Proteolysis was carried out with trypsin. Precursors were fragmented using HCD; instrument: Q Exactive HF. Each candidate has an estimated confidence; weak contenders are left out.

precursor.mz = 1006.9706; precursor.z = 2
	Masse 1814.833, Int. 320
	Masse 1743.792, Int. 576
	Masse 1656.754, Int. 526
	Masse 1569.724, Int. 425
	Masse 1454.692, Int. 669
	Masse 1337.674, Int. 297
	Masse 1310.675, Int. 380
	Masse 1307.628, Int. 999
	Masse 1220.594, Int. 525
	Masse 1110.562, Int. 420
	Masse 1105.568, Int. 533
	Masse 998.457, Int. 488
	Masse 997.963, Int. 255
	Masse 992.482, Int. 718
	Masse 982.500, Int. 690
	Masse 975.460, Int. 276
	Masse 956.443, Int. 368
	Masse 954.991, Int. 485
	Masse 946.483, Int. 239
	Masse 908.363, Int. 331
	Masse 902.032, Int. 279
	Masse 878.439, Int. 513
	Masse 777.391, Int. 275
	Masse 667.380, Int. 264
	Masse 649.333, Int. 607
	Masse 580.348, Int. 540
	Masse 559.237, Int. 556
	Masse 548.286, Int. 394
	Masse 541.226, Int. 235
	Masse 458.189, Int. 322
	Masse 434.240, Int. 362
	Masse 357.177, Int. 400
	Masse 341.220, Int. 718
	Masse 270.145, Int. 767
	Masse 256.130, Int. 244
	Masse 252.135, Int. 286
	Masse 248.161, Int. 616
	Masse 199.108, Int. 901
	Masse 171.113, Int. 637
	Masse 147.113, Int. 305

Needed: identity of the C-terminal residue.
Lysine (K)

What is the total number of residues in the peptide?
Peptide length = 18 residues.

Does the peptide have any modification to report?
No.

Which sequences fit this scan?
1. TPASSDFSDLNTQTNWTK, very strong

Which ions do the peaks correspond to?
y1 = 147.113, a2 = 171.113, b2 = 199.108, y2 = 248.161, b3-H2O = 252.135, internal PAS = 256.130, b3 = 270.145, b4 = 357.177, y3 = 434.240, internal PASSD = 458.189, b6-H2O = 541.226, y4 = 548.286, b6 = 559.237, y5 = 649.333, y6 = 777.391, y7 = 878.439, b9 = 908.363, y17 2+ = 956.443, y8-NH3 = 975.460, y8 = 992.482, precursor-H2O 2+ = 997.963, precursor-NH3 2+ = 998.457, y9 = 1105.568, y10 = 1220.594, y11 = 1307.628, y12 = 1454.692, y13 = 1569.724, y14 = 1656.754, y15 = 1743.792, y16 = 1814.833

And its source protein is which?
NHS-like protein 1 (NHSL1, Q5SYE7), residues 180 to 197.

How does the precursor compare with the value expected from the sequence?
The theoretical m/z is 1006.9634, which gives an error of +7.1 ppm.

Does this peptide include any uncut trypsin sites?
Count: 0.

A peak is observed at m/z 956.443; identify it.
Peak at m/z 956.443, assigned y17 2+: the last 17 residues (PASSDFSDLNTQTNWTK), charge 2+.